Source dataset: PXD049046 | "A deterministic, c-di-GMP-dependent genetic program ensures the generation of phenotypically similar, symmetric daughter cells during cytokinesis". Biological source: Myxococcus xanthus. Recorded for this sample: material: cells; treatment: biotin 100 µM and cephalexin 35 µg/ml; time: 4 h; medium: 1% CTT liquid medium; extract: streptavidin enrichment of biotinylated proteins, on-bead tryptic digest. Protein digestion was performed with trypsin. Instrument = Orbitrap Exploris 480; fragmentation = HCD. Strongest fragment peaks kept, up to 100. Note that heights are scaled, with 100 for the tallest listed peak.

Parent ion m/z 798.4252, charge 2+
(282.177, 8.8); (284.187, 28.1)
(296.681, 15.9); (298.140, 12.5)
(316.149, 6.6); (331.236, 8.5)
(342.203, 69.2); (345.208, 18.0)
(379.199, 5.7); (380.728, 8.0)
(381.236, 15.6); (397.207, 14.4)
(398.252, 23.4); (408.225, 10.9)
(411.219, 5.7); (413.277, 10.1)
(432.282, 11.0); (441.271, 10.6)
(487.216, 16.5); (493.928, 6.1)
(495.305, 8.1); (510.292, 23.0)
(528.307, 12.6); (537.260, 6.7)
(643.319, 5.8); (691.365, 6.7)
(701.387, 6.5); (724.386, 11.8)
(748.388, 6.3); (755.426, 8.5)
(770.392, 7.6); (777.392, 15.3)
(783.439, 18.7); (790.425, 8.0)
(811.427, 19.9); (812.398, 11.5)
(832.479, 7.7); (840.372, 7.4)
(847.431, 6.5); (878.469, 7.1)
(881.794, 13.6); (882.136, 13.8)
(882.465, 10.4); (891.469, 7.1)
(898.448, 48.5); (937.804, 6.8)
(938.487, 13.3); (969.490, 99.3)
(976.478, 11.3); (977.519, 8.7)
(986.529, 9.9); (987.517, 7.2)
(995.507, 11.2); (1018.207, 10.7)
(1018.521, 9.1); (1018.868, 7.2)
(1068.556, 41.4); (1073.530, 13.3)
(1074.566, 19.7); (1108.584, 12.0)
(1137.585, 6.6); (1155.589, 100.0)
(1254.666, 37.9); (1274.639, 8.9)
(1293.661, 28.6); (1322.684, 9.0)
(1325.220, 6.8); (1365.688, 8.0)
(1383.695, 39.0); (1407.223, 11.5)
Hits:
* LVEVSVASSYETLAK (0.90)
Molecular formula: C71H118N16O25
Monoisotopic mass: 1594.8454 Da
Mass error: -6.0 ppm
Matched intensity: 52%
Order not fixed by the main ion series: L1-V2, Y10-E11, L13-K15
Peak annotations: 298.140 = internal EVS-H2O; 316.149 = internal EVS; 331.236 = y3; 342.203 = b3; 397.207 = y7-H2O++; 413.277 = a4; 432.282 = y4; 441.271 = b4; 510.292 = b5-H2O; 528.307 = b5; 724.386 = y6; 811.427 = y7; 898.448 = y8; 969.490 = y9; 1068.556 = y10; 1137.585 = y11-H2O; 1155.589 = y11; 1254.666 = y12; 1365.688 = y13-H2O; 1383.695 = y13